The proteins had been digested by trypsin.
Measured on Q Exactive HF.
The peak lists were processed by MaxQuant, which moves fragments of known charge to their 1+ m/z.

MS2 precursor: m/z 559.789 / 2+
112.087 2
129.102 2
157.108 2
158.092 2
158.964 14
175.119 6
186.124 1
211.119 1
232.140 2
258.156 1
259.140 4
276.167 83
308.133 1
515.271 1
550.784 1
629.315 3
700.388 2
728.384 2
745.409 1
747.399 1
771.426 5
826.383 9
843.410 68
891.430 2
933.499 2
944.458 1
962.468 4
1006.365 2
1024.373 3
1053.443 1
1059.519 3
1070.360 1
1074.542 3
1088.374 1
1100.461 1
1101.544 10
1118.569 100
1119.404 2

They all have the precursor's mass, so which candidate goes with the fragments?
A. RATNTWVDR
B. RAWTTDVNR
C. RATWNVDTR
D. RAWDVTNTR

Selected: C, RATWNVDTR.

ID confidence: 99%
Assignments: prec at 1118.569; y2 at 276.167; b7 at 843.410; b7-NH3 at 826.383; y1 at 175.119; y2-NH3 at 259.140; y8 at 962.468; b5 at 629.315; imm(R-NH3) at 112.087; y1-H2O at 157.108; y7 at 891.430; b6 at 728.384; y1-NH3 at 158.092; a6 at 700.388; prec-H2O(2+) at 550.784; b8 at 944.458; b4 at 515.271; y2-H2O at 258.156; b2-NH3 at 211.119